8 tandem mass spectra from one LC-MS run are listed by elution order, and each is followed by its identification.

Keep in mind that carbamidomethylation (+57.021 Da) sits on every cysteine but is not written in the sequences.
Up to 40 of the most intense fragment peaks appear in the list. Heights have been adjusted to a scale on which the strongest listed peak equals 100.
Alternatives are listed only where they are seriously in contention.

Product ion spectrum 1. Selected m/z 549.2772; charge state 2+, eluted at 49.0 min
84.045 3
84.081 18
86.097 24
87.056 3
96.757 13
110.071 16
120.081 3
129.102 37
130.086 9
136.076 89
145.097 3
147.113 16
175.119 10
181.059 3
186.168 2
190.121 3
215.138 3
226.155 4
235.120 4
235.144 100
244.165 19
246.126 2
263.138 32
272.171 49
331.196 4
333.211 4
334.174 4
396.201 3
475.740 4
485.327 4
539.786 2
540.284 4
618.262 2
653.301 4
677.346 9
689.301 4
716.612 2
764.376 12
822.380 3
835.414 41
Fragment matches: a(2) = 235.14; imm. Y = 136.08; y(9) = 835.41; y(1)-H2O = 129.10; b(2) = 263.14; imm. K-NH3 = 84.08; y(1) = 147.11; y(8) = 764.38; y(7) = 677.35; y(1)-NH3 = 130.09; b(3) = 334.17; y(3) = 333.21; imm. E-H2O = 84.05
Sequence: YVASGASESVK
How sure: 99%
Close rivals: nothing close
Calculated mass: 1096.5401 Da; Intensity explained: 66%; Bond coverage: 5 of 10

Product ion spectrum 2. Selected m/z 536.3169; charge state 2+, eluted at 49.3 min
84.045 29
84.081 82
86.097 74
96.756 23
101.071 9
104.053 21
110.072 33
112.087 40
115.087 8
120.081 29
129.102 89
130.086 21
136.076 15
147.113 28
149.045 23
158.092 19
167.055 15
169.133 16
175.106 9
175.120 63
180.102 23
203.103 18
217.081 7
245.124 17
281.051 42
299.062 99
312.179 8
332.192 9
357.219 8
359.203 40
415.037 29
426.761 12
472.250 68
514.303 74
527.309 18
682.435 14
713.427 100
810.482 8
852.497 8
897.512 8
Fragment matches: y(6) = 713.43; imm. L/I = 86.10; y(1) = 175.12; imm. R-NH3 = 112.09; b(3) = 359.20; imm. Q-NH3 = 84.05; y(1)-NH3 = 158.09; precursor-H2O^2+ = 527.31; b(2) = 203.10; y(2)-NH3 = 245.12; y(7)-NH3^2+ = 426.76; a(2) = 175.11; imm. Q = 101.07; b(7) = 810.48; y(7)-NH3 = 852.50; y(6)^2+ = 357.22; b(8) = 897.51
Sequence: TTRPLLQSR
How sure: 99%
Close rivals: nothing close
Calculated mass: 1070.6196 Da; Intensity explained: 38%; Bond coverage: 4 of 8

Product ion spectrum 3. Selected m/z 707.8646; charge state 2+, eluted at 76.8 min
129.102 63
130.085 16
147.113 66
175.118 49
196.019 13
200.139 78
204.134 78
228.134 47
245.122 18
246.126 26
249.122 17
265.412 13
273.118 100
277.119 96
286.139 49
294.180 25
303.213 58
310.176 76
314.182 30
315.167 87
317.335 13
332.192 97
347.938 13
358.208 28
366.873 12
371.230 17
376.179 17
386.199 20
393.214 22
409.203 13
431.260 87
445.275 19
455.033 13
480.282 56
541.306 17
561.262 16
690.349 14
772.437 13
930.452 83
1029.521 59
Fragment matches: b(3) = 273.12; y(3) = 332.19; y(3)-NH3 = 315.17; y(8) = 930.45; y(2) = 204.13; y(1) = 147.11; y(1)-H2O = 129.10; y(9) = 1029.52; y(3)-H2O = 314.18; a(4) = 358.21; b(4) = 386.20; y(4) = 445.28; a(3) = 245.12; y(1)-NH3 = 130.09
Sequence: SANIVNNQEIQGK
How sure: 99%
Close rivals: nothing close
Calculated mass: 1413.7212 Da; Intensity explained: 47%; Bond coverage: 7 of 12

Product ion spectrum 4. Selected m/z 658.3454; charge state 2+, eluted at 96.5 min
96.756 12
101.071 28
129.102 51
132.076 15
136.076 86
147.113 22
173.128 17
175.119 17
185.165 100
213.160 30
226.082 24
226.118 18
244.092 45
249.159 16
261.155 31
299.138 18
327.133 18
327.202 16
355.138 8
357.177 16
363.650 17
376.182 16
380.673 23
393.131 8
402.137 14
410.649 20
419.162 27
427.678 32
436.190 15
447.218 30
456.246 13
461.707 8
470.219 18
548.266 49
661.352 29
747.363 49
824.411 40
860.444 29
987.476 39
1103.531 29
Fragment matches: a(2) = 185.17; y(1)-H2O = 129.10; y(7) = 747.36; b(8)-NH3 = 824.41; b(2) = 213.16; y(10) = 1103.53; y(8) = 860.44; y(1) = 147.11; int. INE = 357.18; b(3) = 327.20; y(3) = 376.18; b(4) = 456.25
Sequence: VINELGNTVNDK
How sure: 99%
Close rivals: nothing close
Calculated mass: 1314.6779 Da; Intensity explained: 38%; Bond coverage: 6 of 11

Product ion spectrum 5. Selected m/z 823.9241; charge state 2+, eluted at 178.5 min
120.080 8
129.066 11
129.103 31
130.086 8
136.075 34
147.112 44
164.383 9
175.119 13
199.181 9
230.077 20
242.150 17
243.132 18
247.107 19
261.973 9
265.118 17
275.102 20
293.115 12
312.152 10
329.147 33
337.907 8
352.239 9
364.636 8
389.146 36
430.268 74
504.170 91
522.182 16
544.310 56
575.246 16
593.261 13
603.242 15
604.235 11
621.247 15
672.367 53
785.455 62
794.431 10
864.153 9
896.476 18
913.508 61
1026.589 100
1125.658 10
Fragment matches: y(9) = 1026.59; b(4)-H2O = 504.17; y(4) = 430.27; y(7) = 785.46; y(8) = 913.51; y(5) = 544.31; y(6) = 672.37; y(1) = 147.11; b(3)-H2O = 389.15; imm. Y = 136.08; int. NDV = 329.15; y(1)-H2O = 129.10; b(2)-H2O = 275.10; int. ND = 230.08; y(8)-NH3 = 896.48; int. IQ = 242.15; a(2) = 265.12; b(4) = 522.18; b(5)-H2O = 603.24; b(5) = 621.25; b(2) = 293.12; b(5)-NH3 = 604.24; y(10) = 1125.66; y(1)-NH3 = 130.09
Sequence: EYNDVIQIQNPSVK
How sure: 99%
Close rivals: nothing close
Calculated mass: 1645.8312 Da; Intensity explained: 83%; Bond coverage: 9 of 13

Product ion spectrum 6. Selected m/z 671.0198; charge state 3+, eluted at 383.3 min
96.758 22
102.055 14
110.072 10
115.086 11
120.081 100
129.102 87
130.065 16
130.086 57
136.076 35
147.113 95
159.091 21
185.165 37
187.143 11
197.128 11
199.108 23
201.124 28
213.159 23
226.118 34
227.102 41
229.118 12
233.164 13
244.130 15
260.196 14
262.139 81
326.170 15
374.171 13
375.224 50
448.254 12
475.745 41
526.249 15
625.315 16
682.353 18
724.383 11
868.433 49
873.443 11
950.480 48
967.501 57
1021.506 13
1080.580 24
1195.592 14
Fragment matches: imm. F = 120.08; y(1) = 147.11; y(1)-H2O = 129.10; y(1)-NH3 = 130.09; y(8) = 950.48; y(8)^2+ = 475.75; int. PE = 227.10; a(2) = 185.17; imm. Y = 136.08; int. EV-CO = 201.12; int. TP = 199.11; b(2) = 213.16; y(5) = 625.32; int. PEV = 326.17; y(4) = 526.25; imm. E = 102.06; y(9) = 1021.51; int. PEF = 374.17; int. EV = 229.12; y(6) = 724.38; b(8)-H2O = 873.44
Sequence: VLFGTPEFVAPEVVSYEK
How sure: 90%
Close rivals: nothing close
Calculated mass: 2010.0350 Da; Intensity explained: 60%; Bond coverage: 7 of 17

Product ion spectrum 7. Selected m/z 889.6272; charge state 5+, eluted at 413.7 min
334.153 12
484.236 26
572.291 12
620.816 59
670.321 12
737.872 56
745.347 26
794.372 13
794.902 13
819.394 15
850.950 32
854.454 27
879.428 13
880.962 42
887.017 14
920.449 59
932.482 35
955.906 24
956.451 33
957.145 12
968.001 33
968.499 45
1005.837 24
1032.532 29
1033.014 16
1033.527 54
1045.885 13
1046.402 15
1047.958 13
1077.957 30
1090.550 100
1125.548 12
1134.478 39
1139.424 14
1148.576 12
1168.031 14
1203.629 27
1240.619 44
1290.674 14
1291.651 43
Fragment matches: y(11)^2+ = 620.82; y(13)^2+ = 737.87; y(17)^2+ isotope = 968.50; y(11) = 1240.62; b(17)^2+ = 1134.48; y(16)^2+ = 932.48; y(17)^2+ = 968.00; y(15)^2+ = 850.95; y(18)^2+ = 1032.53; b(14)^2+ = 955.91; y(10)^2+ = 572.29; y(28)^3+ = 1125.55
Sequence: DHEEFIWLYDRYQDNENLEAYIIPHPPPKPDFDTAR
How sure: 90%
Close rivals: nothing close
Calculated mass: 4443.0873 Da; Intensity explained: 37%; Bond coverage: 10 of 35

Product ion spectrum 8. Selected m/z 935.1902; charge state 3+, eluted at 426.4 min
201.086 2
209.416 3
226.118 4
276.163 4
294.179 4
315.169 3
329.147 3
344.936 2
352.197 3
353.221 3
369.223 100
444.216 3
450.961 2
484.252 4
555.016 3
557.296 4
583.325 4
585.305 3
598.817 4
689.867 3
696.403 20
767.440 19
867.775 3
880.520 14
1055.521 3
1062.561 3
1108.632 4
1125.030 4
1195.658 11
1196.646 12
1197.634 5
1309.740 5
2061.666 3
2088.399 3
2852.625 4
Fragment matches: y(3) = 369.22; y(6) = 696.40; y(7) = 767.44; y(8) = 880.52; y(11) = 1195.66; b(5) = 557.30; y(4) = 484.25; b(11)^2+ = 598.82; y(5) = 583.33; y(10) = 1108.63; y(3)-NH3 = 352.20; int. VDN = 329.15; b(13)-H2O^2+ = 689.87; b(4) = 444.22; b(2) = 201.09
Sequence: AEDKLPTLVDNLSVISEVIAIVDPPR
How sure: 90%
Close rivals: nothing close
Calculated mass: 2802.5379 Da; Intensity explained: 72%; Bond coverage: 12 of 25

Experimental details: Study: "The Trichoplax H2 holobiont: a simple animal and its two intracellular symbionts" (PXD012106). Species of origin: Trichoplax sp. H2. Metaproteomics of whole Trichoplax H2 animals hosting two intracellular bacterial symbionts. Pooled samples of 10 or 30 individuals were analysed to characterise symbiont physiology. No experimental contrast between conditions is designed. Recorded for this sample: material: whole animals. The digestion used trypsin. Instrument: Q Exactive (fragmentation by HCD).